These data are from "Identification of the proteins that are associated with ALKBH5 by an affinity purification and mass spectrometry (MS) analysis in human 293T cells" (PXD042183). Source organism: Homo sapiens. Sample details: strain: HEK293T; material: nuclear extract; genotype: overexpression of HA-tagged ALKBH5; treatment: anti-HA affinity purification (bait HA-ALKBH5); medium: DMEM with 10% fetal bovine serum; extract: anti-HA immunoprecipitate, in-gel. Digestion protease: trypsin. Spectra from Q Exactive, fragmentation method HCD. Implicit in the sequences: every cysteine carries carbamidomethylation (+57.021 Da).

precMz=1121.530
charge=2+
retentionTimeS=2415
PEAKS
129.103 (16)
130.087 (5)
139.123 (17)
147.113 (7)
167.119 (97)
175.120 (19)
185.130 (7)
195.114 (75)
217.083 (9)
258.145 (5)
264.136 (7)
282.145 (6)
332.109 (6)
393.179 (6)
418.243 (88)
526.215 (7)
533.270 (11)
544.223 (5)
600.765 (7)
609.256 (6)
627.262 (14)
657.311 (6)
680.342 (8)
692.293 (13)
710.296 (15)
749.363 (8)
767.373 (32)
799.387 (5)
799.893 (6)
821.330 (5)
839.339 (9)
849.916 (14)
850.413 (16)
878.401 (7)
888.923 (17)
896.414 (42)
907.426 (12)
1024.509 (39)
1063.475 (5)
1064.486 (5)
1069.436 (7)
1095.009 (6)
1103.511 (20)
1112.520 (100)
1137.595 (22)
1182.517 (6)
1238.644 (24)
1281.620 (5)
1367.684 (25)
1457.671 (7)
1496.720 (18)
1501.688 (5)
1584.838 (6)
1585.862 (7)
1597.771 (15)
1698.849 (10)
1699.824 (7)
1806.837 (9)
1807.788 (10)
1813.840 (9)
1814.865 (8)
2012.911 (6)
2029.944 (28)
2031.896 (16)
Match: (ac)-GLSEDTTEETLKESFDGSVR
Certainty: 0.60
Assignments: y1 = 175.120; a2 = 185.130; b2-H2O = 195.114; int(SE) = 217.083; int(KE) = 258.145; b3-H2O = 282.145; int(SED) = 332.109; y4 = 418.243; b5-H2O = 526.215; y5 = 533.270; b5 = 544.223; b6-H2O = 627.262; y6 = 680.342; y7-H2O = 749.363; y7 = 767.373; y14++ = 799.387; y14++ iso1 = 799.893; y15++ = 849.916; y15++ iso1 = 850.413; y8-H2O = 878.401; y8 = 896.414; y16++ = 907.426; y9 = 1024.509; parent-H2O++ = 1112.520; y10 = 1137.595; y11 = 1238.644; y12 = 1367.684; b13-H2O = 1457.671; y13 = 1496.720; y14 = 1597.771; b16-NH3 = 1807.788; y16 = 1813.840; y18-NH3 = 2012.911; y18 = 2029.944